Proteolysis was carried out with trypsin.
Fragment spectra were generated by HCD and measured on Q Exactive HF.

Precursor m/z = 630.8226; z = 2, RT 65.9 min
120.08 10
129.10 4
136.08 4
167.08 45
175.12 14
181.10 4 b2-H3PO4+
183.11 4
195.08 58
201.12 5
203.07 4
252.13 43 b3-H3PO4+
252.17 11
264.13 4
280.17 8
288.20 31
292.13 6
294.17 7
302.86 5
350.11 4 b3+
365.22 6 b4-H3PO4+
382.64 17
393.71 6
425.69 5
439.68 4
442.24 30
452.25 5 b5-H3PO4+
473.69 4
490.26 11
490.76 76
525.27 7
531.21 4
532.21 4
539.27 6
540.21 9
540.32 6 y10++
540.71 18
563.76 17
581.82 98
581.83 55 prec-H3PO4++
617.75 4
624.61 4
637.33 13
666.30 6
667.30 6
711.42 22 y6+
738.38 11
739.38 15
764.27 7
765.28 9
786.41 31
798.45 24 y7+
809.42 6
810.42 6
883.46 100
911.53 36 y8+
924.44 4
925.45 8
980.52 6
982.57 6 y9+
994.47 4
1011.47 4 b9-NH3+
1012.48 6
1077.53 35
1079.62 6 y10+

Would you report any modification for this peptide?
Yes. Mods: phosphorylation on T1.

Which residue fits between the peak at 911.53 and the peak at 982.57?
Between the peaks lies a gap of 71.04, matching alanine (A), for which the residue mass is 71.04.

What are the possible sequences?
{"T[+79.9663]PALSPQRPLT": "secure, 99%"}